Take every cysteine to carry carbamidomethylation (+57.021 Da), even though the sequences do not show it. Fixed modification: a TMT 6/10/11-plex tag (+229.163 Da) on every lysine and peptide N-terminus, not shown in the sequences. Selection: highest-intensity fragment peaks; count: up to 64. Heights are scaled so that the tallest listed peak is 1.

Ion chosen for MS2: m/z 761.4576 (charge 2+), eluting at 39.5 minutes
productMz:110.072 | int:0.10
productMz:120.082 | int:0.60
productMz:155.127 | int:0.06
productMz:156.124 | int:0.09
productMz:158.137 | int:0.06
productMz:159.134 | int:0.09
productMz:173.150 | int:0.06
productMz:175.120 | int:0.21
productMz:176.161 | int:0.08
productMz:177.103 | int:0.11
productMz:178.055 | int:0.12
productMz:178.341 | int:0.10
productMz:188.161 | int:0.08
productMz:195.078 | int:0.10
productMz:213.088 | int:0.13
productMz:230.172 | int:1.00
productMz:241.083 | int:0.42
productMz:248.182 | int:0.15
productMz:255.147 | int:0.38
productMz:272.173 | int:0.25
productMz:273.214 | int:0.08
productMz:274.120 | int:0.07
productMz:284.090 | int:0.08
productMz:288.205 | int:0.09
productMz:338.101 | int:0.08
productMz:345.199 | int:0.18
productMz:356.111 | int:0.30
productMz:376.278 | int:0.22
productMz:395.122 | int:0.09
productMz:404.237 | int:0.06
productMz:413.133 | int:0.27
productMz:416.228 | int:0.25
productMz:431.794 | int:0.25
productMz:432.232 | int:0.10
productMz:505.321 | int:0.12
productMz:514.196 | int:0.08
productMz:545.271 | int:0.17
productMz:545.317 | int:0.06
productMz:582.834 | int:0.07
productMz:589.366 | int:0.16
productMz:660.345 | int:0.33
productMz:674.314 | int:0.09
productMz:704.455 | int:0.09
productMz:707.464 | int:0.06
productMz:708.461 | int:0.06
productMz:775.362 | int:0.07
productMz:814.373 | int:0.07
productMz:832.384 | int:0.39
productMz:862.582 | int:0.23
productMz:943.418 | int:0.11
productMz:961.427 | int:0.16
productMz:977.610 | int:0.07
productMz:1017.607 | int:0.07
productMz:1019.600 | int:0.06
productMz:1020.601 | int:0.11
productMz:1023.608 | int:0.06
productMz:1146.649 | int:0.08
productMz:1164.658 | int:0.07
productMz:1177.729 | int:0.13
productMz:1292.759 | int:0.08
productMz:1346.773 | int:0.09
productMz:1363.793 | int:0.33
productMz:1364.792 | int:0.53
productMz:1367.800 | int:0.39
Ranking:
#1 DSLDKEK: 99%
Modifications: only the fixed ones | Molecular formula: C58[13C]12H119N12[15N]3O21 | Error: -0.8 ppm | Matched intensity: 26% | Bonds covered: 6 of 6 | Source protein: Ceruloplasmin (CP, P00450) | Location: 203-209 | Order not fixed by the main ion series: none
Explained peaks: 376.278 (y1 +K), 505.321 (y2 +E), 862.582 (y3 +K), 977.610 (y4 +D), 1177.729 (y6 +SL), 589.366 (y6^2), 345.199 (b1 +D), 432.232 (b2 +S), 545.317 (b3 +L), 660.345 (b4 +D), 1017.607 (b5 +K), 1146.649 (b6 +E), 404.237 (a2), 230.172 (cleaved tag)

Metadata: The study covers Homo sapiens and Rattus norvegicus. Peptides were generated by digestion with trypsin. Fragmentation by HCD; spectra measured on Orbitrap Fusion Lumos.